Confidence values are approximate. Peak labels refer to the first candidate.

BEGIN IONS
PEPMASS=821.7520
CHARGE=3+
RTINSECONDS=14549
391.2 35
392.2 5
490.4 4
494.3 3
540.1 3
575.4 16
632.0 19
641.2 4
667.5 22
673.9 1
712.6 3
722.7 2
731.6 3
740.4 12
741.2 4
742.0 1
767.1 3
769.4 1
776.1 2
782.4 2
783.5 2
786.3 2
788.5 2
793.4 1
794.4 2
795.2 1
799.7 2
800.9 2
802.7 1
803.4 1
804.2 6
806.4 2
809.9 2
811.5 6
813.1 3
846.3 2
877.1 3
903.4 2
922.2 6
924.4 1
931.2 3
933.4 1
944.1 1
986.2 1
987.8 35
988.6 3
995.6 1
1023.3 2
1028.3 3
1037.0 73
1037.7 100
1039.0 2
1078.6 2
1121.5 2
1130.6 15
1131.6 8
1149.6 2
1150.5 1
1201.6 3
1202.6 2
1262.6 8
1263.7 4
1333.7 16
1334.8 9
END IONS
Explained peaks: 391.2 -> y4 | 392.2 -> y4 M+1 | 490.4 -> y5 | 575.4 -> b9^2 | 632.0 -> b10^2 | 667.5 -> b11^2 | 922.2 -> b16-H2O^2 | 931.2 -> b16^2 | 987.8 -> b17^2 | 1037.0 -> b18^2 | 1078.6 -> b8 | 1130.6 -> y11 | 1149.6 -> b9 | 1150.5 -> b9 M+1 | 1201.6 -> y12 | 1202.6 -> y12 M+1 | 1262.6 -> b10 | 1263.7 -> b10 M+1 | 1333.7 -> b11 | 1334.8 -> b11 M+1
Interpretation: (+229.16)-VTM(+15.99)GGQC(+57.02)VALAPDDSLLVPAGF, probability 90%
Modified residues: a TMT 6/10/11-plex tag on the N-terminus, oxidation on M3 and carbamidomethylation on C7
Calculated mass: 2462.2388 Da
Matched intensity: 57%
Backbone bonds with an ion: 7 of 21
Taxon: Rattus norvegicus
Observed mass: 2462.234 Da
Peptide ends: one end was not made by the enzyme

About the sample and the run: Taxonomy: Rattus norvegicus. Sample conditions: strain: Han Wistar (RjHan:WI); time: 12 weeks on diet; diet: CDAA and CSAA animals mixed in one TMT plex. Proteolytic enzyme: trypsin. MS/MS on Orbitrap Fusion Lumos, fragmentation by CID. Fragment m/z values are accurate only to about 0.5.